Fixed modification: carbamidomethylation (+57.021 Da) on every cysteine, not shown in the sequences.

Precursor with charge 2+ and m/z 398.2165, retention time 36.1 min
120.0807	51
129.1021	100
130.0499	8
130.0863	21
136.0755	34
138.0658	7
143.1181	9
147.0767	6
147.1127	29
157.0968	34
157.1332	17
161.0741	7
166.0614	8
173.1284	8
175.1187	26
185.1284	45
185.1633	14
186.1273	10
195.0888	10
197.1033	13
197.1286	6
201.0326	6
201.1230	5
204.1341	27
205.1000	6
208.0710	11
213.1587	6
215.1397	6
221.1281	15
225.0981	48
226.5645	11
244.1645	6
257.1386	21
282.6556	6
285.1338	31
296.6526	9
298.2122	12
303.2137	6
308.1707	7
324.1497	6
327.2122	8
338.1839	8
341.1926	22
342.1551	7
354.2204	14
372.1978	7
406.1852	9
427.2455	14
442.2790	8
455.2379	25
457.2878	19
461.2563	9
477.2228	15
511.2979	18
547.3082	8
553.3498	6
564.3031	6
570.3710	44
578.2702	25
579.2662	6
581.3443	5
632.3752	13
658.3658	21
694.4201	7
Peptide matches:
1) HFGLHGK: confident, 99%
Mods: none
Chemical formula: C37H54N12O8
Theoretical neutral mass: 794.4188 Da
Share of listed intensity explained: 39%
Bond coverage: 6 of 6
Protein's organism: Fervidobacterium pennivorans
Peptide ends: one end was not made by the enzyme
Fragment matches: F immonium at 120.08, y1-H2O at 129.10, y1-NH3 at 130.09, y1 at 147.11, y2 at 204.13, a2 at 257.14, b2 at 285.13, b5 2+ at 296.65, internal GLH at 308.17, y3 at 341.19, b3 at 342.16, a4 at 427.25, b4 at 455.24, y5 at 511.30, y6 at 658.37

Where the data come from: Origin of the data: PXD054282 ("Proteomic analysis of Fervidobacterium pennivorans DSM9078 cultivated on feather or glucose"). This sample is of Fervidobacterium pennivorans DSM 9078 origin. The sample: strain: DSM 9078; genome: CP003260. Protein cleavage by trypsin. MS instrument: Orbitrap Exploris 480.